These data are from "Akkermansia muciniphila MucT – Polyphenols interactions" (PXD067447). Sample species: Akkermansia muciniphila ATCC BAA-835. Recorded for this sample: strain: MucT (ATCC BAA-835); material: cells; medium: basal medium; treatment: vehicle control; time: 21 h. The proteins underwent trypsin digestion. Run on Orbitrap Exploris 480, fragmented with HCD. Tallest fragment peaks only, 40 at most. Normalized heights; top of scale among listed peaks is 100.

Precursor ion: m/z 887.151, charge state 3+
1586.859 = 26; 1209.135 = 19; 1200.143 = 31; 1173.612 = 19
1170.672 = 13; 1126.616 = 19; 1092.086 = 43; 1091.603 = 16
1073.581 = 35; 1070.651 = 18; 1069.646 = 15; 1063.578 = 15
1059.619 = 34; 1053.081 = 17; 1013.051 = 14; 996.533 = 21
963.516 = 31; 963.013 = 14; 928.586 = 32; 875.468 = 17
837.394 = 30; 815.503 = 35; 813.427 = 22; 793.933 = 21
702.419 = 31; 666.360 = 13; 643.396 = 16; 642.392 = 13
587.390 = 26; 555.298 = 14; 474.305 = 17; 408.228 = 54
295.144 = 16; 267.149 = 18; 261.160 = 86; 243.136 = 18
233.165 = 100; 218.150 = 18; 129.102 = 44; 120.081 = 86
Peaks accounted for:
a2 233.165
b2 261.160
imm F 120.081
b3 408.228
y7 815.503
b8 1073.581
y9 1059.619
y8 928.586
y6 702.419
y20^2+ 1200.143
y5 587.390
y14 1586.859
y17^2+ 996.533
y14^2+ 793.933
y19^2+ 1126.616
int FF-CO 267.149
y2 218.150
y4 474.305
y15^2+ 875.468
y18^2+ 1053.081
int FF 295.144
b4 555.298
y10-NH3 1170.672
Candidates, best first:
1. FLFFLNKYPSNTQMLLDLKQKA | 99%
PTMs: none
Calculated monoisotopic mass: 2658.4244 Da
Bond coverage: 13 of 21
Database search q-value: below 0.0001
Precursor neutral mass: 2658.431 Da
Order not shown by the fragments: F1-L2, N6-K7, P9-Q13, K19-Q20, K21-A22